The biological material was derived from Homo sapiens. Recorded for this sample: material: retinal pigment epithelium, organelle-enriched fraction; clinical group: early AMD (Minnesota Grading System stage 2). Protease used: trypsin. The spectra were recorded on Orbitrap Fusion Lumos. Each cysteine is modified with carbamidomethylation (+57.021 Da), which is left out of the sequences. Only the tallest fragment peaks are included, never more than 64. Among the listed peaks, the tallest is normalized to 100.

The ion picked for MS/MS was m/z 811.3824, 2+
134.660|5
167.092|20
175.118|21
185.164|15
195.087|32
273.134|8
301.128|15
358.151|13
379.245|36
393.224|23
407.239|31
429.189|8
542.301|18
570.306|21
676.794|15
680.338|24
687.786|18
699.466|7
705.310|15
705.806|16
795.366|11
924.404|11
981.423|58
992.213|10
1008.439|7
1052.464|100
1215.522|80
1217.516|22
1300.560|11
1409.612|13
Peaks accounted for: 167.092 = internal GH-CO, 175.118 = y1+, 185.164 = a2+, 195.087 = internal GH, 273.134 = internal HY-CO, 301.128 = internal HY, 358.151 = internal GHY, 379.245 = a4+, 393.224 = y3+, 407.239 = b4+, 429.189 = internal GHYA, 570.306 = b5+, 676.794 = y12++, 680.338 = y6+, 705.310 = y13++, 705.806 = y13++ 13C, 795.366 = y7+, 924.404 = y8+, 981.423 = y9+, 1052.464 = y10+, 1215.522 = y11+, 1300.560 = b13+, 1409.612 = y13+
Top hit: VIGHYAGEDATDAFR
Estimated confidence: 99%
Modifications: none | Formula: C71H104N20O24 | Theoretical neutral mass: 1620.7532 Da | Mass error: -1.8 ppm | Bonds covered: 11 of 14 | Protein: Acyl-CoA 6-desaturase (FADS2, O95864) | Location: 59-73 | Neutral mass: 1620.750 Da | Residues whose order the peaks leave open: V1-I2, A10-D12